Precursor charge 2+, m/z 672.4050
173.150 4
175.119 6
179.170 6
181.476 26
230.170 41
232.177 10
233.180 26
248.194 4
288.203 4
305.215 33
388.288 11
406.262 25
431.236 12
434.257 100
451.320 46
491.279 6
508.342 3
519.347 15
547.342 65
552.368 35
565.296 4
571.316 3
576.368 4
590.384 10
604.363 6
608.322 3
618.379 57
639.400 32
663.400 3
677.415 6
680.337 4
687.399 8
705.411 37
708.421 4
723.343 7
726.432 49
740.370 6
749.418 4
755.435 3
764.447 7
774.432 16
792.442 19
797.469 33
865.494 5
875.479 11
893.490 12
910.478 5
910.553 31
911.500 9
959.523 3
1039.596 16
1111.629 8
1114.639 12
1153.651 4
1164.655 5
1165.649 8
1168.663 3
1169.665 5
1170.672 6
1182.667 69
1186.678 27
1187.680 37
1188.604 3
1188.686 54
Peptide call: [+304.2071]-ELASSTK[+304.2071]
Confidence in the match: 99%
Calculated monoisotopic mass: 1342.7953 Da | Share of listed intensity explained: 58% | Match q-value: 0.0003 | Protein match: Neurobeachin (Nbea, Q9EPN1) | Measured neutral mass: 1342.795 Da
Identified fragments: 434.257 (b1) | 547.342 (b2) | 618.379 (b3) | 726.432 (y4) | 451.320 (y1) | 705.411 (b4) | 552.368 (y2) | 797.469 (y5) | 305.215 (whole tag) | 639.400 (y3) | 910.553 (y6) | 406.262 (a1) | 792.442 (b5) | 774.432 (b5-H2O) | 519.347 (a2) | 893.490 (b6) | 875.479 (b6-H2O) | 590.384 (a3) | 687.399 (b4-H2O) | 764.447 (a5) | 677.415 (a4) | 865.494 (a6) | 708.421 (y4-H2O) | 663.400 (p-H2O++)

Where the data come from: The study's record names Homo sapiens and Mus musculus. Protein cleavage by trypsin. Recorded with HCD fragmentation (instrument: Orbitrap Eclipse).